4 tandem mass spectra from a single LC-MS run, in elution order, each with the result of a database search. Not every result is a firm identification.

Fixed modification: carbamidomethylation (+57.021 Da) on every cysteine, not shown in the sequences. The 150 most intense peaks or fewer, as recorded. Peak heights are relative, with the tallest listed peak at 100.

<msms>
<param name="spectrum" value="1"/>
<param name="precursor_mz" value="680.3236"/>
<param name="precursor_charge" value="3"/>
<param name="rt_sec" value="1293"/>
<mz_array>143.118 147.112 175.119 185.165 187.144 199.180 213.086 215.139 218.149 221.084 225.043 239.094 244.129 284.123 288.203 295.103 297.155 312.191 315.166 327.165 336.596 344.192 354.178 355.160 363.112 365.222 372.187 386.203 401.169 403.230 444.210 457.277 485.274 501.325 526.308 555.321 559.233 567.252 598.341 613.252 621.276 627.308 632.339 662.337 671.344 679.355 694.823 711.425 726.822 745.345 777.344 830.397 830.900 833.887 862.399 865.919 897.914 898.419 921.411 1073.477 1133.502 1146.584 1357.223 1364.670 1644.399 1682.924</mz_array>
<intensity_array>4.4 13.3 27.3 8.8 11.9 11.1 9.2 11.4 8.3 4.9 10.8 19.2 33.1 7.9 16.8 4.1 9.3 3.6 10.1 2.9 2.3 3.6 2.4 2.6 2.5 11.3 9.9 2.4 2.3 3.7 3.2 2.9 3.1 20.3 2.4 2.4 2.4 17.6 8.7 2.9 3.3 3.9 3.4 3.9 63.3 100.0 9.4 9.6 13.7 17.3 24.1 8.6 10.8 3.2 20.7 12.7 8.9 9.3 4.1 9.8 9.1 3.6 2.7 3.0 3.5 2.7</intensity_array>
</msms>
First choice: SGVAGITGGSSDM[+15.9949]RDVENAAK selected as M+1, strong, 90%
Interpreted peaks:
147.112	y1
218.149	y2
244.129	b3
297.155	b4-H2O
315.166	b4
344.192	a5
354.178	b5-H2O
372.187	b5
386.203	y4-NH3
403.230	y4
457.277	a6
485.274	b6
694.823	y14-CH4SO 2+
726.822	y14 2+
745.345	y15-CH4SO 2+
777.344	y15 2+
830.397	y17-CH4SO 2+
830.900	y17-CH4SO 2+ isotope
833.887	y16 2+
862.399	y17 2+
865.919	y18-CH4SO 2+
897.914	y18 2+
898.419	y18 2+ isotope

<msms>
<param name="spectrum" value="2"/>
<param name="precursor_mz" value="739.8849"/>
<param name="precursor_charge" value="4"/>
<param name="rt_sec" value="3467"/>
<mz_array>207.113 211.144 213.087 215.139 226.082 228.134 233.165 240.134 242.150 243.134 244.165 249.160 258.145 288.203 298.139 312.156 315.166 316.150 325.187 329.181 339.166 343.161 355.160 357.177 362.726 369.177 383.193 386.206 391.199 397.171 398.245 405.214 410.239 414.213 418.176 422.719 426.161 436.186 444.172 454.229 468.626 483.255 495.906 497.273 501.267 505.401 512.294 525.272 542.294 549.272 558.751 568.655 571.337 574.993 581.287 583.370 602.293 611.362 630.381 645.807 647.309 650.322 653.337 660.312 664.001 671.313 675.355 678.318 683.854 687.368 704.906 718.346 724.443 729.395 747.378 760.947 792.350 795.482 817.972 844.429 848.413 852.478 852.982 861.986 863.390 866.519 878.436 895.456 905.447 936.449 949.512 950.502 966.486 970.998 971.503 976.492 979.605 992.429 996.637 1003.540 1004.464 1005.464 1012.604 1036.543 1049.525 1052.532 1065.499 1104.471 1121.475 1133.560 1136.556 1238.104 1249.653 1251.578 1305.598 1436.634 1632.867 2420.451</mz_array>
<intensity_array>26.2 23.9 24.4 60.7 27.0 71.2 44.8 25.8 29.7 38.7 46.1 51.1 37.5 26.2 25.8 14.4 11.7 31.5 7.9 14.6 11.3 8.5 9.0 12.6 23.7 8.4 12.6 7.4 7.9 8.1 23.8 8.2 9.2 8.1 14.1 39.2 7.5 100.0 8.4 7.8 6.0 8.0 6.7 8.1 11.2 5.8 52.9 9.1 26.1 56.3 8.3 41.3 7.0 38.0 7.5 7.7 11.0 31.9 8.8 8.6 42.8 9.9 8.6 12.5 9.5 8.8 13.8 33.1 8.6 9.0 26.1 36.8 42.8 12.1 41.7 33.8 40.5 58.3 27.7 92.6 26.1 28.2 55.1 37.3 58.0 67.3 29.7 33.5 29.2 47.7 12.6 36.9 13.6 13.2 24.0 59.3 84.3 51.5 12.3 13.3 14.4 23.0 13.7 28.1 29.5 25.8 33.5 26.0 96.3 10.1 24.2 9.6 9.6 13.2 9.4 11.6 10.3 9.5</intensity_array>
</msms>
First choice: RINQVLAALKENGINSIEEANEICEK selected as M+1, weak, 55% / RINQVLAALKEN[+0.9840]GINSIEEANEICEK, very weak, 25% / RINQVLAALKENGIN[+0.9840]SIEEANEICEK, very weak, 20%
Interpreted peaks for the first candidate:
258.145	y2-H2O
315.166	internal INS
339.166	internal NEI-H2O
357.177	internal NEI
362.726	b6 2+
398.245	b7 2+
418.176	y3-H2O
436.186	y3
444.172	internal EEAN
512.294	b4
549.272	y4
583.370	a5
611.362	b5
678.318	y5
724.443	b6
760.947	b14 2+
792.350	y6
795.482	b7
817.972	b15 2+
852.478	b16-H2O 2+
852.982	b16-H2O 2+ isotope
863.390	y7
866.519	b8
979.605	b9
992.429	y8
1121.475	y9

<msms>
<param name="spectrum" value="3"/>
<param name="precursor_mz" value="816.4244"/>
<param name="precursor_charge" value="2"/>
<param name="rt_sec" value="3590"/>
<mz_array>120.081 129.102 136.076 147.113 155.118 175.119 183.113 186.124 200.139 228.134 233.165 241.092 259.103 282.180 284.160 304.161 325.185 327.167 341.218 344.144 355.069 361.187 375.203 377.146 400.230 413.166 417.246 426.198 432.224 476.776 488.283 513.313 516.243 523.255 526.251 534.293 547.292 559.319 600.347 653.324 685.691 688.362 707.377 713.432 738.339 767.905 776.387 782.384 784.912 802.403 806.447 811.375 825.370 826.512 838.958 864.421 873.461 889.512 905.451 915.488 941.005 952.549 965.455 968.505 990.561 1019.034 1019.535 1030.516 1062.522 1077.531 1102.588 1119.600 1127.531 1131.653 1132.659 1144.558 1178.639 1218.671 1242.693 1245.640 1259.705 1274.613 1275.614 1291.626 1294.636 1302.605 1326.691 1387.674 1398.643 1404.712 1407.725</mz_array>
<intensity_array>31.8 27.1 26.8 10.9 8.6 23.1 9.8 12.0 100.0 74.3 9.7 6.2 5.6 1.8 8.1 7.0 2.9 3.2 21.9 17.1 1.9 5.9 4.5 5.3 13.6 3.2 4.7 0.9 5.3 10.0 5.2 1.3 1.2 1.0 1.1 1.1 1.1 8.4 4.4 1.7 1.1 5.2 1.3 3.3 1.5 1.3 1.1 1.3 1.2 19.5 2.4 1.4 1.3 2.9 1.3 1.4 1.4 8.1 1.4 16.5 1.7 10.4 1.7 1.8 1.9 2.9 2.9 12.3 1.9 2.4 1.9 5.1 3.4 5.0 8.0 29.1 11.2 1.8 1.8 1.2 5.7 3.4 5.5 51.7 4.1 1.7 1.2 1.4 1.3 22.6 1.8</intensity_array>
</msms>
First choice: NIIFNDINEAALQ[+0.9840]R, very strong, 99%
Interpreted peaks:
120.081	immonium F
175.119	y1
200.139	a2
228.134	b2
304.161	y2
341.218	b3
375.203	internal IFN
377.146	internal FND
417.246	y3
488.283	b4
559.319	y5
688.362	y6
802.403	y7
915.488	y8
1030.516	y9
1127.531	b10-NH3
1144.558	b10
1291.626	y11
1387.674	y12-NH3
1404.712	y12

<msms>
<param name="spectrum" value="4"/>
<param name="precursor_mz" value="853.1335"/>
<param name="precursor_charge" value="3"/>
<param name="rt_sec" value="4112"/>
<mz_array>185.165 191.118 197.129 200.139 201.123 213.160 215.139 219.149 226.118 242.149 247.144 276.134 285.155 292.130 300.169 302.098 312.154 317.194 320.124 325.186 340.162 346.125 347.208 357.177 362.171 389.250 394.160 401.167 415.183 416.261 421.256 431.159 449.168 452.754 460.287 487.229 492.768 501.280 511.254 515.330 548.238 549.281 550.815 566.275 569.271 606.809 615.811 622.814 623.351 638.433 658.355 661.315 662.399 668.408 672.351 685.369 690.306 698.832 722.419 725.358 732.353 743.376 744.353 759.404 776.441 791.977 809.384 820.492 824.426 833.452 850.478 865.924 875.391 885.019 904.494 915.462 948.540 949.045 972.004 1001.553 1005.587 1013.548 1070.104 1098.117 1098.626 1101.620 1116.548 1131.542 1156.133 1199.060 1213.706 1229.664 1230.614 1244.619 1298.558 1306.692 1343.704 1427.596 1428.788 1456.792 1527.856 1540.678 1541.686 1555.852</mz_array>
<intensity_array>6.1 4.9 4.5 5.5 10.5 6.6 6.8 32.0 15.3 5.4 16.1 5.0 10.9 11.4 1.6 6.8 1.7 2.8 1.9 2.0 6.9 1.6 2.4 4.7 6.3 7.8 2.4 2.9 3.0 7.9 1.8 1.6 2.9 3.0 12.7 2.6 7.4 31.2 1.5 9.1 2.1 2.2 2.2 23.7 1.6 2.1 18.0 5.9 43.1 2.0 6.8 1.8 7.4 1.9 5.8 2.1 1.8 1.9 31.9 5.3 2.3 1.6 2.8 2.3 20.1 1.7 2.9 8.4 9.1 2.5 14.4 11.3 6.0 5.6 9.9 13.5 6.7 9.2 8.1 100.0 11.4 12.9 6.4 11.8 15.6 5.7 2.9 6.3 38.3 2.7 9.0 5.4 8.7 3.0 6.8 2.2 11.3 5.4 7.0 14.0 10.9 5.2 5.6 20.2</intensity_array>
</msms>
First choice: unknown

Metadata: The digest was prepared with trypsin. Run on Q Exactive HF.